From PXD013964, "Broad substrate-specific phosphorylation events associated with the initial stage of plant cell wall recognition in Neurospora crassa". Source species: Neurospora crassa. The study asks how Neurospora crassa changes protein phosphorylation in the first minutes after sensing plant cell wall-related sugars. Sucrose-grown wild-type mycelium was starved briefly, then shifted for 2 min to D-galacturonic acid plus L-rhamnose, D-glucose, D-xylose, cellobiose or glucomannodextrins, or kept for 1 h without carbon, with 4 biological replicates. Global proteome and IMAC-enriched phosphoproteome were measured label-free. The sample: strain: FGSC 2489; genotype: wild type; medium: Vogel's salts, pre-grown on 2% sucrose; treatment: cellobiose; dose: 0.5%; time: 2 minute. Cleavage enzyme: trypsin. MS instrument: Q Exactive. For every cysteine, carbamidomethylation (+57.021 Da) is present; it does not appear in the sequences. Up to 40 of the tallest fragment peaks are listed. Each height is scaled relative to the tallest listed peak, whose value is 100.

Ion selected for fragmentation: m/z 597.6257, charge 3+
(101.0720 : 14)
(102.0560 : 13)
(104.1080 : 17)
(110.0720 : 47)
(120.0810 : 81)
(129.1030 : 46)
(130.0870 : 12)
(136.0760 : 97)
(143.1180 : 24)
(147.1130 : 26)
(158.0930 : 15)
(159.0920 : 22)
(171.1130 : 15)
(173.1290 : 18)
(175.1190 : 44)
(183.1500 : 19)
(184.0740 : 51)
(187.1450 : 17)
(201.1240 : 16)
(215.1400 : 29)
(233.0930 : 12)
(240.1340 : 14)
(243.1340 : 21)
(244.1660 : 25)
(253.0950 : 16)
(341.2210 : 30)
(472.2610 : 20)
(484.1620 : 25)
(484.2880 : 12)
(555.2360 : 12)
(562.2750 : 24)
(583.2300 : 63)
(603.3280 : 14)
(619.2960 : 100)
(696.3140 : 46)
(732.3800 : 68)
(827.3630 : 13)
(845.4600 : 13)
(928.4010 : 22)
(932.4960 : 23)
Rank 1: HDACVLYSIIGWNSR (secure)
Precursor mass error: -1.0 ppm; Share of listed intensity explained: 59%; Cleavages seen: 10 of 14; Organism: Neurospora crassa; Measured neutral mass: 1789.855 Da; Residues whose order the peaks leave open: H1-D2, A3-C4, W12-S14
Interpreted peaks:
- Imm-H, 110.0720
- Imm-Y, 136.0760
- internal IG-CO, 143.1180
- y1-NH3, 158.0930
- Imm-W, 159.0920
- internal IG, 171.1130
- internal SI-CO, 173.1290
- y1, 175.1190
- internal SI, 201.1240
- b2, 253.0950
- b4, 484.1620
- a5, 555.2360
- y4, 562.2750
- b5, 583.2300
- y5, 619.2960
- b6, 696.3140
- y6, 732.3800
- y7, 845.4600
- b8-H2O, 928.4010
- y8, 932.4960